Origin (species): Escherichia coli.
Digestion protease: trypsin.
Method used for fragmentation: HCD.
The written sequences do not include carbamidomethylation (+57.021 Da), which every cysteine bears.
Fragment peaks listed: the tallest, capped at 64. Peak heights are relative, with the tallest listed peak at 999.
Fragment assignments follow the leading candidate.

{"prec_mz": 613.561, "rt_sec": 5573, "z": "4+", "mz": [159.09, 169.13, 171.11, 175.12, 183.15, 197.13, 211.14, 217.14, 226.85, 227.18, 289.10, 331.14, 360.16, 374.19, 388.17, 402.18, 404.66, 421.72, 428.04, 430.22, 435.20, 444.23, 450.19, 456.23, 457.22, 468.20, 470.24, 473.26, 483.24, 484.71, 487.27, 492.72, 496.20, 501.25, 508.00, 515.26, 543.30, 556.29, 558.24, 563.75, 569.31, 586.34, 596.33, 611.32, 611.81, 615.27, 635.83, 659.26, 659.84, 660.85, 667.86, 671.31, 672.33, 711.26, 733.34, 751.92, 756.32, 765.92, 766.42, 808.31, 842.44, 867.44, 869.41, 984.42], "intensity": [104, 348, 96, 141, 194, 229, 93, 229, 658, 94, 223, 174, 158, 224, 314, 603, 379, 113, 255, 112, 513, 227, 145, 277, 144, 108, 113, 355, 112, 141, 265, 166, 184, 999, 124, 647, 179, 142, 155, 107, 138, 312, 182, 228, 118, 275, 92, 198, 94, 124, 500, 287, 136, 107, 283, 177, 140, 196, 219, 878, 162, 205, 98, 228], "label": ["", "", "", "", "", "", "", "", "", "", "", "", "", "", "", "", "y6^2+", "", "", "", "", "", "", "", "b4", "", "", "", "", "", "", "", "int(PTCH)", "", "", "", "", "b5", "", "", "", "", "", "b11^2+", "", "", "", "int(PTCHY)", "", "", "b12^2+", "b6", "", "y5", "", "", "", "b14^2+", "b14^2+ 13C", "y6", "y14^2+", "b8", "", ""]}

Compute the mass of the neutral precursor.
It comes to 2450.215 Da, via (m/z − 1.00728) × 4.

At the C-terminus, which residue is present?
Methionine (M).

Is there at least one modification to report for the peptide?
No, none to report.

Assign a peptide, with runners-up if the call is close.
- TFAHVDPVKEPIPVIPTCHYM (0.99)